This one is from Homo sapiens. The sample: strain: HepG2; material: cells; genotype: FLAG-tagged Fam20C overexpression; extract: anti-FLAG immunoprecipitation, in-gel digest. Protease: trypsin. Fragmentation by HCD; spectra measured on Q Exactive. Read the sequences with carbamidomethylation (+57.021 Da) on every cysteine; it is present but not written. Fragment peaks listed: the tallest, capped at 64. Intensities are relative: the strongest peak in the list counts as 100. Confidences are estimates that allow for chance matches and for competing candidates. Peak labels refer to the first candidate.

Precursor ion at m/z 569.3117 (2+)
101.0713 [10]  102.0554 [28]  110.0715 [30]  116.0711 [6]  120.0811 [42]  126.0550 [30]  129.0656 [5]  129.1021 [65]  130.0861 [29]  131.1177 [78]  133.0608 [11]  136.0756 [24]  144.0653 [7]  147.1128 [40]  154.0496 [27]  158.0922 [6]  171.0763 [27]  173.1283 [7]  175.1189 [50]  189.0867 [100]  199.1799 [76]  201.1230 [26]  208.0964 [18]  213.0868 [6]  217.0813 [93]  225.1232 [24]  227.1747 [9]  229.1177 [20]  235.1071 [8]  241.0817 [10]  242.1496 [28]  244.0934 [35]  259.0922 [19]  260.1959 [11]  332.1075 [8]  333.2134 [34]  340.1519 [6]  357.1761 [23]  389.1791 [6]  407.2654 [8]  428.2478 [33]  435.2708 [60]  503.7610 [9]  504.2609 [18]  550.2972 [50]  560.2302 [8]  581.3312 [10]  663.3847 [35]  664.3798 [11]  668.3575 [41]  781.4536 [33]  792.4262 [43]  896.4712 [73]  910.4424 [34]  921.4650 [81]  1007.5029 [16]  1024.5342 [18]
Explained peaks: y(8)+ = 896.47 | y(1)-H2O+ = 129.10 | immonium F = 120.08 | y(6)+ = 668.36 | y(1)+ = 147.11 | y(7)+ = 781.45 | y(1)-NH3+ = 130.09 | b(2)+ = 242.15 | b(2)-NH3+ = 225.12 | b(3)+ = 357.18 | y(9)+ = 1024.53 | y(9)-NH3++ = 504.26 | y(9)-NH3+ = 1007.50 | y(2)+ = 260.20 | y(5)+ = 581.33 | immonium Q = 101.07 | y(9)-H2O++ = 503.76 | y(3)+ = 407.27 | b(3)-NH3+ = 340.15
Possible sequences: {"LQDLSSSFLK": 0.99}
Mods: none
Chemical formula: C51H84N12O17
Calculated monoisotopic mass: 1136.6077 Da
Error: +1.0 ppm
Backbone bonds with an ion: 8 of 9
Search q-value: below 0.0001
Protein's organism: Homo sapiens
Order not fixed by the main ion series: none